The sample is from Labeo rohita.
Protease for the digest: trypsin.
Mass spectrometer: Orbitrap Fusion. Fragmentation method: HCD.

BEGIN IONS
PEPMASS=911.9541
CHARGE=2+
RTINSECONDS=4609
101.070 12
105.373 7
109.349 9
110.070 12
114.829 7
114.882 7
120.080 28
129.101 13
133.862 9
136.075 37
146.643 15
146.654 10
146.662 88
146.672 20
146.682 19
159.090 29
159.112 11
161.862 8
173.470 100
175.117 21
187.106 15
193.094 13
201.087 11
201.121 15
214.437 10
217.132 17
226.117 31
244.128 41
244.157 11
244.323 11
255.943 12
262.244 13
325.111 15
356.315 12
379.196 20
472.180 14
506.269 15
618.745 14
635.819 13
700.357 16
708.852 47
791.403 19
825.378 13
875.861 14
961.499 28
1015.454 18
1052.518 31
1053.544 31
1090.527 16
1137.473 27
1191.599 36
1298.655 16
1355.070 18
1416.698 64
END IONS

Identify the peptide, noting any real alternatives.
SVGYPQTEGILGDSMLR - 99%

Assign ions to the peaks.
101.07 (imm. Q) | 136.08 (imm. Y) | 159.11 (a2) | 175.12 (y1) | 187.11 (b2) | 226.12 (b3-H2O) | 244.13 (b3) | 506.27 (y4) | 700.36 (y13-NH3++) | 708.85 (y13++) | 791.40 (y7) | 961.50 (y9) | 1015.45 (b10-NH3) | 1090.53 (y10) | 1191.60 (y11) | 1416.70 (y13)